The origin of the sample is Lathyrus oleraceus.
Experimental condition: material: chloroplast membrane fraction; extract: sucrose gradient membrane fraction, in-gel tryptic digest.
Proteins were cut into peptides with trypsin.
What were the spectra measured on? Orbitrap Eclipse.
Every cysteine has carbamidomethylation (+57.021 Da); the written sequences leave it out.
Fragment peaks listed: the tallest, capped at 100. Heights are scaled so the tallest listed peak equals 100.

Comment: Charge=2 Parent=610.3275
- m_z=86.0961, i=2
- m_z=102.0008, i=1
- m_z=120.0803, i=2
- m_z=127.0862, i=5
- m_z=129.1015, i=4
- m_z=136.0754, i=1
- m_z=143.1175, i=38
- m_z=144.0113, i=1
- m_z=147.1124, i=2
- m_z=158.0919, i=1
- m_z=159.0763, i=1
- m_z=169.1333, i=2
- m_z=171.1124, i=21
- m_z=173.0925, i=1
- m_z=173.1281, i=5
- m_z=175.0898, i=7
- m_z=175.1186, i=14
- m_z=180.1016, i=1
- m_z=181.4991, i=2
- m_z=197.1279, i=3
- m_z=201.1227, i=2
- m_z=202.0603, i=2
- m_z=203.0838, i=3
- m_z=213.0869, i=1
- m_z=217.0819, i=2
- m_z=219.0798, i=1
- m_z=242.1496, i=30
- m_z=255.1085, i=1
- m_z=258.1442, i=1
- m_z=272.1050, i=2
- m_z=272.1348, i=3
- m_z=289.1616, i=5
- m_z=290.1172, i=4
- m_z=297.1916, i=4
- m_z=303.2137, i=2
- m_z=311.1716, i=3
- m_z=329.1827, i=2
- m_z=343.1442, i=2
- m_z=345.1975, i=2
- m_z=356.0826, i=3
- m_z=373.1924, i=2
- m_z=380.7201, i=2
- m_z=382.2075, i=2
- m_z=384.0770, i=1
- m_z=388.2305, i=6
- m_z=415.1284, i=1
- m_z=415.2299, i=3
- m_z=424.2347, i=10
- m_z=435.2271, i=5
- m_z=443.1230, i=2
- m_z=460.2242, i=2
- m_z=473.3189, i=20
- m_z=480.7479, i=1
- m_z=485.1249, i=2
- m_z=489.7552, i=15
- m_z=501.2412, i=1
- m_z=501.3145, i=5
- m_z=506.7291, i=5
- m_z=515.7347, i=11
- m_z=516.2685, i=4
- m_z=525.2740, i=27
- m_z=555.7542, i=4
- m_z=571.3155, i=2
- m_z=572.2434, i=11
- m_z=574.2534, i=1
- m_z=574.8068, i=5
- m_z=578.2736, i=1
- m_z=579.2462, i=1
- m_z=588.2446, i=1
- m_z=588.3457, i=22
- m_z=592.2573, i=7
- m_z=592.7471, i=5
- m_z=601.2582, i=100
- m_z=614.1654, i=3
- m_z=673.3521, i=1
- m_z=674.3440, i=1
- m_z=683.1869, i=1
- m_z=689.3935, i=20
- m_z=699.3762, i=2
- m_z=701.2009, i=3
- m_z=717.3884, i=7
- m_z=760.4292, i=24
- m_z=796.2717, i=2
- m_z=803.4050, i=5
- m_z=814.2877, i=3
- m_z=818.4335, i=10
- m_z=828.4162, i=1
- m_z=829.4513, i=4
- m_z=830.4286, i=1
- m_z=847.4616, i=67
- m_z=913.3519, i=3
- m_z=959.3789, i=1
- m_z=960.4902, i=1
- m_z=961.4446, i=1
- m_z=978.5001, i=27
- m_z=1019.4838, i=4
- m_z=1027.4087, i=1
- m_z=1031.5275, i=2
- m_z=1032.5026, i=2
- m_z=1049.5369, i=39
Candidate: AVAMSATDGLKR
P(correct): 99%
Formula: C50H90N16O17S
Theoretical neutral mass: 1218.6391 Da
Bond coverage: 10 of 11
Protein: ATP synthase subunit beta, chloroplastic (atpB, P05037)
Protein positions: 76-87
Organism: Pisum sativum
Precursor neutral mass: 1218.640 Da
Residues whose order the peaks leave open: G9-L10
Assignments: 86.0961 -> imm L/I, 143.1175 -> a2, 158.0919 -> y1-NH3, 159.0763 -> int SA, 171.1124 -> b2, 173.0925 -> int AT, 175.0898 -> int AM-CO, 175.1186 -> y1, 203.0838 -> int AM, 217.0819 -> int TD, 219.0798 -> int MS, 242.1496 -> b3, 272.1050 -> int AMS-H2O, 290.1172 -> int AMS, 303.2137 -> y2, 345.1975 -> y6^2, 373.1924 -> b4, 380.7201 -> y7^2, 415.2299 -> y8-H2O^2, 424.2347 -> y8^2, 460.2242 -> b5, 473.3189 -> y4, 480.7479 -> y9-H2O^2, 489.7552 -> y9^2, 516.2685 -> y10-H2O^2, 525.2740 -> y10^2, 571.3155 -> y5-NH3, 574.8068 -> y11^2, 588.3457 -> y5, 689.3935 -> y6, 760.4292 -> y7, 829.4513 -> y8-H2O, 830.4286 -> y8-NH3, 847.4616 -> y8, 960.4902 -> y9-H2O, 978.5001 -> y9, 1031.5275 -> y10-H2O, 1049.5369 -> y10